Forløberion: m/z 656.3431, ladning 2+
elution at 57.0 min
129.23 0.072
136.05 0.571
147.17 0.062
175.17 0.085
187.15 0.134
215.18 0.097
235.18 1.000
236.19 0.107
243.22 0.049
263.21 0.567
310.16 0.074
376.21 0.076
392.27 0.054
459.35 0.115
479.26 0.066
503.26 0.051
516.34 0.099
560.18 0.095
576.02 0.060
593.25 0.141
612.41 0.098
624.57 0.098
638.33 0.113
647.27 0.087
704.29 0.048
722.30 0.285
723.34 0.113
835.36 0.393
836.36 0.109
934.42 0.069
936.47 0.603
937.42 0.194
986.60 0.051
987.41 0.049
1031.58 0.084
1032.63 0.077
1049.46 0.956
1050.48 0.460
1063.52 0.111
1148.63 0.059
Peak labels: y1 147.17, a2 235.18, b2 263.21, b3 376.21, y4 392.27, b4-H2O 459.35, y5 479.26, y10-H2O++ 516.34, y6 593.25, precursor-H2O++ 647.27, y7-H2O 704.29, y7 722.30, y7 13C 723.34, y8 835.36, y8 13C 836.36, y9 936.47, y9 13C 937.42, y10-H2O 1031.58, y10 1049.46, y10 13C 1050.48, y11 1148.63
Sequence: YVLTLENSSGTK, 0.99
Modified residues: none
Chemical formula: C57H94N14O21
Theoretical neutral mass: 1310.6718 Da
Cleavages seen: 9 of 11
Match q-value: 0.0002
Observed mass: 1310.672 Da

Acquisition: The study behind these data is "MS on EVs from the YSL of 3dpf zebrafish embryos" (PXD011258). The sample under study is from Danio rerio. Recorded for this sample: material: extracellular vesicles. Digestion of the proteins employed trypsin. For these measurements the instrument was LTQ Orbitrap and fragmentation was done by HCD. Fragment tolerance: 0.5 m/z.